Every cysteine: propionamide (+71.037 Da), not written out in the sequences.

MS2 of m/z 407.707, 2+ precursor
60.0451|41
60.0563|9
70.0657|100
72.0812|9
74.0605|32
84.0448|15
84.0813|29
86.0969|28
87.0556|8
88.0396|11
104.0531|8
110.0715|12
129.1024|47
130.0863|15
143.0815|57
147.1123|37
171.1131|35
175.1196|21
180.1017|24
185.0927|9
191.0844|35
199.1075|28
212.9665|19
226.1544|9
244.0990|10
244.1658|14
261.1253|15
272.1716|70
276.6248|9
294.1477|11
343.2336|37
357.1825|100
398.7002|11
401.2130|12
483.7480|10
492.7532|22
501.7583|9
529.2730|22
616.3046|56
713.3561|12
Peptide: TPSQEPR, probability 99%
Modifications: none; Elemental formula: C33H55N11O13; Intensity explained: 53%; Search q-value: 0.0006; Source protein: Patatin like phospholipase domain containing 6 (PNPLA6, F1MJZ8); Protein's organism: Bos taurus; Precursor neutral mass: 813.399 Da; Order not shown by the fragments: none
Matched peaks: [(60.0451, "imm. S"), (70.0657, "imm. P"), (74.0605, "a1"), (84.0448, "imm. E-H2O"), (171.1131, "a2"), (175.1196, "y1"), (185.0927, "int PS"), (199.1075, "b2"), (272.1716, "y2"), (357.1825, "y6++"), (398.7002, "precursor-H2O++"), (401.2130, "y3"), (529.2730, "y4"), (616.3046, "y5"), (713.3561, "y6")]

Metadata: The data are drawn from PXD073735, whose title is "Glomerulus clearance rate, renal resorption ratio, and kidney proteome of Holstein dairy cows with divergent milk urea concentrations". Material from Bos taurus was analysed. The protease here was trypsin. Run on Q Exactive HF.